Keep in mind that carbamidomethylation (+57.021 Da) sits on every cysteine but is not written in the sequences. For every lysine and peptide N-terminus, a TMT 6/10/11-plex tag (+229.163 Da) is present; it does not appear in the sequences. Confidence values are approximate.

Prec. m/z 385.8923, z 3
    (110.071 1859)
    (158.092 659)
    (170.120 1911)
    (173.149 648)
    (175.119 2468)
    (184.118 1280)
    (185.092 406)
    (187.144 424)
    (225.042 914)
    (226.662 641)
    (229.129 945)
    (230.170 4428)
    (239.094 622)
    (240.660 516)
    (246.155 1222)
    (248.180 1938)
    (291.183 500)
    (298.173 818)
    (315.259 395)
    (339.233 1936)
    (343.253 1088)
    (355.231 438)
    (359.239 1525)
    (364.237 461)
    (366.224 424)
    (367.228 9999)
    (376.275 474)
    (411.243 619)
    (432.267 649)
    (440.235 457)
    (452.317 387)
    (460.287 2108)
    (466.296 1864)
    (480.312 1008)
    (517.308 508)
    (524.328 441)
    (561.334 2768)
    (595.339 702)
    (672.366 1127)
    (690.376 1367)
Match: HVETTLAR
Reliability: 0.99
Mods: only the fixed ones | Precursor mass error: -5.2 ppm | Intensity explained: 70% | Bonds covered: 7 of 7 | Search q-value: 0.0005 | Source protein: Alpha-1,4 glucan phosphorylase (CTHT_0039120, G0S3W5) | Residues the ladder does not order: none
Annotated peaks:
175.119  y1
246.155  y2
359.239  y3
460.287  y4
561.334  y5
690.376  y6
367.228  b1
184.118  b1²⁺
466.296  b2
595.339  b3
298.173  b3²⁺
158.092  y1-NH3
229.129  y2-NH3
672.366  y6-H2O
339.233  a1
110.071  imm(H)
230.170  tag ion

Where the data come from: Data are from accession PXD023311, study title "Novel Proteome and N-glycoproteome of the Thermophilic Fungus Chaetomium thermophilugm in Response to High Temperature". The sample was sourced from Thermochaetoides thermophila. Sample conditions: strain: CGMCC 3.17990; material: mycelium; medium: CCM medium; time: 3 days growth; temperature: 30, 50 and 55 °C mixed in one TMT set; fraction: 18. Enzymatic digestion was performed using trypsin. Peptides were fragmented with HCD and the spectra were recorded on Q Exactive Plus.